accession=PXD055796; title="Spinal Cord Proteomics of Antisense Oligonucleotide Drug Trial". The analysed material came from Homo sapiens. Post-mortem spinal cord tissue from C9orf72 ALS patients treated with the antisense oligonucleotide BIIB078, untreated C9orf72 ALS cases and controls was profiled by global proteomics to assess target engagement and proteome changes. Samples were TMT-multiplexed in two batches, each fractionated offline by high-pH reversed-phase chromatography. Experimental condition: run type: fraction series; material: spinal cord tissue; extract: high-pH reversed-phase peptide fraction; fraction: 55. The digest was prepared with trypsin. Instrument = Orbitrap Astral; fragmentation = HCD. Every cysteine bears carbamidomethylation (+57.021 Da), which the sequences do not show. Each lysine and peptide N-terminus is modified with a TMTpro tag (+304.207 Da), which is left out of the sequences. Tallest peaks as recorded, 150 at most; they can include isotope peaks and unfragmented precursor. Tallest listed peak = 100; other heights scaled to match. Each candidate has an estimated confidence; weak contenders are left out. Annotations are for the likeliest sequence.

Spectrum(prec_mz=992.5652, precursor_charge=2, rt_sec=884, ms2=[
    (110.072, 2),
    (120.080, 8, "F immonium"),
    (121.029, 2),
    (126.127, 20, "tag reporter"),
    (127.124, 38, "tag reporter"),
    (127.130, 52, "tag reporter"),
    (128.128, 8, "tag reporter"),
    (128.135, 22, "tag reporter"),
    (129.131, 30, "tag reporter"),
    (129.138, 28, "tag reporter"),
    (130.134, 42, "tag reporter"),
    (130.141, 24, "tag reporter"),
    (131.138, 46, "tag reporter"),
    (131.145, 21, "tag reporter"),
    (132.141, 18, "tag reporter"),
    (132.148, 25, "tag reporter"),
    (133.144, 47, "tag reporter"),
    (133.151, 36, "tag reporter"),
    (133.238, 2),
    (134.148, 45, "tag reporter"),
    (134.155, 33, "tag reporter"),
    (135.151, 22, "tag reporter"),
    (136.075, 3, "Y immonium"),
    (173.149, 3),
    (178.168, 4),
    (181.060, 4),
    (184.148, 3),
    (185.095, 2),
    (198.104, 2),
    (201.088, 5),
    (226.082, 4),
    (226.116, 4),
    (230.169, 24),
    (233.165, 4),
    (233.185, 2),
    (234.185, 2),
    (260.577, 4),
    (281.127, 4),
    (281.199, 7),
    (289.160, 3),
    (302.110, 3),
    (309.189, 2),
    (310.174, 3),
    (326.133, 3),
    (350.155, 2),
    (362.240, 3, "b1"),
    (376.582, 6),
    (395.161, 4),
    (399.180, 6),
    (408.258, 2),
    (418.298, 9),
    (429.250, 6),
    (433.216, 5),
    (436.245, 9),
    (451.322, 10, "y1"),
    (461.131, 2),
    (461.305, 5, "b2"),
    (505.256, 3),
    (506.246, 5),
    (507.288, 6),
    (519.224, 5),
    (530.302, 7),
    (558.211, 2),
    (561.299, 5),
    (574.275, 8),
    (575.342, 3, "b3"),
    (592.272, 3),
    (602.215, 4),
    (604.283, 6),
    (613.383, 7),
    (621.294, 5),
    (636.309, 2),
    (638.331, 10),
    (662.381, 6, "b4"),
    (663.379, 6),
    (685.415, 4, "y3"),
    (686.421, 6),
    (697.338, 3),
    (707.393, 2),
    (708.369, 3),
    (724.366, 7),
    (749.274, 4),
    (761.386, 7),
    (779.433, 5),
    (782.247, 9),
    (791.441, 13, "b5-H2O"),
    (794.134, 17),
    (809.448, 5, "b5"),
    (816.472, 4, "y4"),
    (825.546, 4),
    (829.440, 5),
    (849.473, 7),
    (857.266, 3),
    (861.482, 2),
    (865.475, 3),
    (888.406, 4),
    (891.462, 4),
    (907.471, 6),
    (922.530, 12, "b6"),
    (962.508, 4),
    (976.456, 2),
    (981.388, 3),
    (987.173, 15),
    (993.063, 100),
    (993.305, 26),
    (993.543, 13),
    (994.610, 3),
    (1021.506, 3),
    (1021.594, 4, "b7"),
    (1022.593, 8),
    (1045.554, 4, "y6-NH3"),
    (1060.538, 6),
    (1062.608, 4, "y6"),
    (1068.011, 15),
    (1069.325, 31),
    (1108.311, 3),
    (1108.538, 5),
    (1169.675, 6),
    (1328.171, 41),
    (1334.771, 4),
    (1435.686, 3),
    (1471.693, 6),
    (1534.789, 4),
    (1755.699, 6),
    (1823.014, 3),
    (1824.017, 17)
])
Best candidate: GVNSFLVFMAYK (0.90)
Mods: only the fixed ones | Chemical formula: C82[13C]14H148N16[15N]4O22S | Calculated monoisotopic mass: 1983.1149 Da | Error: +0.5 ppm | Explained intensity: 49% | Protein match: Dihydropyrimidinase-related protein 4 (DPYSL4, O14531) | Location: 160-171 | Protein's organism: Homo sapiens | Measured neutral mass: 1983.116 Da